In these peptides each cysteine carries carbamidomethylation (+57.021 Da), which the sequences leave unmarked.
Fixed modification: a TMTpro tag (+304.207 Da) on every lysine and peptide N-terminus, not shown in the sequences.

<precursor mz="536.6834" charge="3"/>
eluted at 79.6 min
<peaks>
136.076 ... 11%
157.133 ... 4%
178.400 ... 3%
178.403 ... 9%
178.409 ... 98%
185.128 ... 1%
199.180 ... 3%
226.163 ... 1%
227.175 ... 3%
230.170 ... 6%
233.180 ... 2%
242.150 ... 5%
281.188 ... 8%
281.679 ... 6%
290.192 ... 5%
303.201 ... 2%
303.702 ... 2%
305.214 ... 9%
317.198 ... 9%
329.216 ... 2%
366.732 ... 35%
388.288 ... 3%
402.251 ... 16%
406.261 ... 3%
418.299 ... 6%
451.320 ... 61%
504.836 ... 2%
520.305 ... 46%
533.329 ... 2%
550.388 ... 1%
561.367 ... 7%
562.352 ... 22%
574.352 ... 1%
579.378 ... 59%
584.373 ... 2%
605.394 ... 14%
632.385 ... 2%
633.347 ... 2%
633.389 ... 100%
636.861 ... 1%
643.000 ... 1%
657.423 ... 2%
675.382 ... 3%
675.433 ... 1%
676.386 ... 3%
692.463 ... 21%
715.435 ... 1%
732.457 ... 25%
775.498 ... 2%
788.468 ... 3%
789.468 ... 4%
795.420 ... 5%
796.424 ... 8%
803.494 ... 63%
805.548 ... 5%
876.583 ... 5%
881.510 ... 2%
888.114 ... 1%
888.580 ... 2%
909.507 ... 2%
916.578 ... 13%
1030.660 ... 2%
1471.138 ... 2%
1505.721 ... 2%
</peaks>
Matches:
- TNIVALLQK | 99%
PTMs: only the fixed ones; Elemental formula: C61[13C]14H132N14[15N]4O19; Monoisotopic mass: 1607.0267 Da; Intensity explained: 65%; Backbone bonds with an ion: 8 of 8; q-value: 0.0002; Species: Homo sapiens; Neutral mass: 1607.028 Da; Stretches of unproven order: none
Peak annotations:
157.133	AL-CO internal
185.128	AL internal
199.180	LL-CO internal
226.163	y1++
227.175	LL internal
242.150	LQ internal
281.679	y2-NH3++
290.192	y2++
305.214	cleaved tag
406.261	b1+
451.320	y1+
520.305	b2+
561.367	y2-H2O+
562.352	y2-NH3+
579.378	y2+
605.394	a3+
633.389	b3+
675.433	y3-NH3+
692.463	y3+
715.435	b4-NH3+
732.457	b4+
775.498	a5+
803.494	b5+
805.548	y4+
876.583	y5+
888.580	a6+
916.578	b6+

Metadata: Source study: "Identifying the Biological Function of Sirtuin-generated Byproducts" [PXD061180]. Organism(s): Homo sapiens. Conditions of this sample: strain: HCT116; material: cell lysate; extract: soluble fraction after 48-58 °C heat gradient; multiplexed treatments: water control, O-acetyl-ADP-ribose, ADP-ribose, nicotinamide, NAD, AMP (1 mM each). Proteins were cut into peptides with trypsin. MS instrument: Orbitrap Fusion Lumos | fragmentation: HCD.